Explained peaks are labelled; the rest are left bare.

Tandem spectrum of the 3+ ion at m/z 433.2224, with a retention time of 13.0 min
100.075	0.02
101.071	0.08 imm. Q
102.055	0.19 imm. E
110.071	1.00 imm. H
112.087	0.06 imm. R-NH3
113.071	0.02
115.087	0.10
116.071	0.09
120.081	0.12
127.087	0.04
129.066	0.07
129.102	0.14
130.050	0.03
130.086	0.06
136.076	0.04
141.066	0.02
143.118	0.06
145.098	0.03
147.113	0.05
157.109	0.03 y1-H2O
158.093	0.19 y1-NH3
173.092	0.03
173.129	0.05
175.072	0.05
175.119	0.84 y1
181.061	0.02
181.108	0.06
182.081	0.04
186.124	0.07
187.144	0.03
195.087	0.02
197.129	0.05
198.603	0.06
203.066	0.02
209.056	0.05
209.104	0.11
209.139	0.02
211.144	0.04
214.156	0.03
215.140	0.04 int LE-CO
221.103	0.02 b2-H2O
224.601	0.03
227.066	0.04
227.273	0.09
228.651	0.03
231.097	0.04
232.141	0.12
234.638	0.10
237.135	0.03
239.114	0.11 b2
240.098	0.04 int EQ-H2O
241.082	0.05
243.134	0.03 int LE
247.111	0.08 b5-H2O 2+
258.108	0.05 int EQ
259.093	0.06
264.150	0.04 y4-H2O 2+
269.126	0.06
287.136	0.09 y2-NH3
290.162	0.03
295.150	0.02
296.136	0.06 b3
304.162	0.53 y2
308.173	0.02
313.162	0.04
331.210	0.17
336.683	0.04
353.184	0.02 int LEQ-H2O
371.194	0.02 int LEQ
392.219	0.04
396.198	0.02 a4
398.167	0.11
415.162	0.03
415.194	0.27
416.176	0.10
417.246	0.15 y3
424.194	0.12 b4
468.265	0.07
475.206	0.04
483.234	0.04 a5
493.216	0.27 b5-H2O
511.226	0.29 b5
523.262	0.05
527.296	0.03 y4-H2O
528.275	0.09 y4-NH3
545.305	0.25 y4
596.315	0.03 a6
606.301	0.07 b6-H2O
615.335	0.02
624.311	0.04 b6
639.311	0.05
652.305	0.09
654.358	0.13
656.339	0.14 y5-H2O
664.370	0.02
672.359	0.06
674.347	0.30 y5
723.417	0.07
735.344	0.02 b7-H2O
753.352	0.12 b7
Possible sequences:
- HTGQSLEQIER [99%]
Mods: none | Precursor error: +2.4 ppm | Share of listed intensity explained: 59% | Bonds covered: 9 of 10 | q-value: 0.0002 | Peptide ends: one end was not made by the enzyme | Order not fixed by the main ion series: H1-T2

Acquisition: Digestion: trypsin. Fragmentation | HCD.